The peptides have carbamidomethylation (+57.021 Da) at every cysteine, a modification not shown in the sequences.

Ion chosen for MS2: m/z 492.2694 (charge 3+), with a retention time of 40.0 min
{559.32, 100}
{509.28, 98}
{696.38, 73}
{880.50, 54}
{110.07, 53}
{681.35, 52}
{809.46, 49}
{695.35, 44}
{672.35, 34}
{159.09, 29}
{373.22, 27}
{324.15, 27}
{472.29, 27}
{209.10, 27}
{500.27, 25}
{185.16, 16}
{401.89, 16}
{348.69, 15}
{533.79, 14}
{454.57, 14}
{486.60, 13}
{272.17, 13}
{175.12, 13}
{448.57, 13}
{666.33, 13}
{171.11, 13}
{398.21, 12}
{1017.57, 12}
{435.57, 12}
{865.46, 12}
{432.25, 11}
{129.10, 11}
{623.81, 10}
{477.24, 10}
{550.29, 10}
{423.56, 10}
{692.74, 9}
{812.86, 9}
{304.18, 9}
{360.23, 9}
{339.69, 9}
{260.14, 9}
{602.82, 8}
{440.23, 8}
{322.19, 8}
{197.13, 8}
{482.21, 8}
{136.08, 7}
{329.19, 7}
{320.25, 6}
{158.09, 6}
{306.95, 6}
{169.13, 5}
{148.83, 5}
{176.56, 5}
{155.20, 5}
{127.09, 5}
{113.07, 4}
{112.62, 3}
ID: LGTWHALHSVTPR (prob. 0.99)
Mods: none
Calculated monoisotopic mass: 1473.7841 Da
Matched intensity: 75%
Measured neutral mass: 1473.786 Da
Residues whose order the peaks leave open: none
Peak identities: 110.07 -> immonium H; 158.09 -> y1-17; 159.09 -> immonium W; 171.11 -> b2; 175.12 -> y1; 209.10 -> internal HA; 272.17 -> y2; 322.19 -> internal HAL; 324.15 -> internal WH; 339.69 -> y6-18^2; 348.69 -> y6^2; 373.22 -> y3; 401.89 -> y10^3; 432.25 -> y8-17^2; 435.57 -> y11^3; 440.23 -> b4-18; 454.57 -> y12^3; 472.29 -> y4; 486.60 -> p-17^3; 500.27 -> y9-18^2; 509.28 -> y9^2; 559.32 -> y5; 666.33 -> b6; 672.35 -> y12-18^2; 681.35 -> y12^2; 696.38 -> y6; 809.46 -> y7; 880.50 -> y8; 1017.57 -> y9

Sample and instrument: The sample was taken from Homo sapiens. For these spectra the fragmentation method was HCD.